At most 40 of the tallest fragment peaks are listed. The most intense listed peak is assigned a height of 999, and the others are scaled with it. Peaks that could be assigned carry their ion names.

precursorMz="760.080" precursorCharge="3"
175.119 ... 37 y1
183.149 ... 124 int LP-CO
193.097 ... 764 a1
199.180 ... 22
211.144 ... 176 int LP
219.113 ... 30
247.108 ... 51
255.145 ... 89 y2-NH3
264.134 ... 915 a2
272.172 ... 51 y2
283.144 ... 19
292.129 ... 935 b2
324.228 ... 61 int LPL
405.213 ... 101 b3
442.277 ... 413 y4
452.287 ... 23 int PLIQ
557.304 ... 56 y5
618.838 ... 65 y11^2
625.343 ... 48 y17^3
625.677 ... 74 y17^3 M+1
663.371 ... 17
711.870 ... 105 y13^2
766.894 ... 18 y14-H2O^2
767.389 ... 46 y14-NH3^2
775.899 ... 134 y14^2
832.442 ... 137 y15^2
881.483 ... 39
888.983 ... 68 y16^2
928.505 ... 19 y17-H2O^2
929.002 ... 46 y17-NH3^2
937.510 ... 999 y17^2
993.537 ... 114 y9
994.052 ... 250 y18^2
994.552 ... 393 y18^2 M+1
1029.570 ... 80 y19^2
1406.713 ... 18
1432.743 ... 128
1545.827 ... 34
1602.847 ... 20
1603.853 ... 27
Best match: [+57.0215]-YALPLIQGESRPPIEDGLPR
Probability: 75%
Other candidates: nothing close
Observed mass: 2277.218 Da

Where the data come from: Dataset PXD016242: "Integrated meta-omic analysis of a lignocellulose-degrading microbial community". The proteins underwent trypsin digestion. The spectra come from Q Exactive, and fragmentation was by HCD.